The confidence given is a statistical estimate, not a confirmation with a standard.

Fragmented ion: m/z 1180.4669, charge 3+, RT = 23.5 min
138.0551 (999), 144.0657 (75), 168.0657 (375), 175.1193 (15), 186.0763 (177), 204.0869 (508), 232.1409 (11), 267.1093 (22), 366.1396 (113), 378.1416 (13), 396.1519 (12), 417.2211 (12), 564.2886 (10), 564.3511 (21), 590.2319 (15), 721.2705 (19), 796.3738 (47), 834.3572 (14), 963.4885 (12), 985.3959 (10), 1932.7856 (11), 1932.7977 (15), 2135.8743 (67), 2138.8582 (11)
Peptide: HEEGHMLNC[Carbamidomethyl]TC[Carbamidomethyl]FGQGR plus an N-glycan near 1607 Da; its composition is open 90%
Measured neutral mass: 3538.379 Da
Peak assignments:
- 175.1193: y1
- 232.1409: y2
- 417.2211: y4
- 564.2886: y5
- 985.3959: y8
- 267.1093: b2
- 396.1519: b3
- 590.2319: b5
- 721.2705: b6
- 834.3572: b7
- 378.1416: b3-H2O
- 138.0551: oxonium HexNAc fragment
- 144.0657: oxonium HexNAc fragment
- 168.0657: oxonium HexNAc-2H2O
- 186.0763: oxonium HexNAc-H2O
- 204.0869: oxonium HexNAc
- 366.1396: oxonium HexHexNAc
- 1932.7856: Y0
- 2135.8743: Y1

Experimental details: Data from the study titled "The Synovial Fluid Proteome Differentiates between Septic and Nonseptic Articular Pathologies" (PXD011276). Organism(s): Equus caballus. The study profiles the equine synovial fluid proteome to find protein markers that separate septic from non-septic joint disease, and osteoarthritis from osteochondrosis. Synovial fluid from clinically diagnosed horses and from healthy abattoir joints was compared by label-free quantitative proteomics. The runs here cover the healthy, osteoarthritis and osteochondrosis groups. Sample details: material: synovial fluid; health: osteoarthritis; extract: ProteoMiner low-abundance protein enrichment, on-bead tryptic digest. The enzyme used for digestion was trypsin. Analysis was carried out on Q Exactive.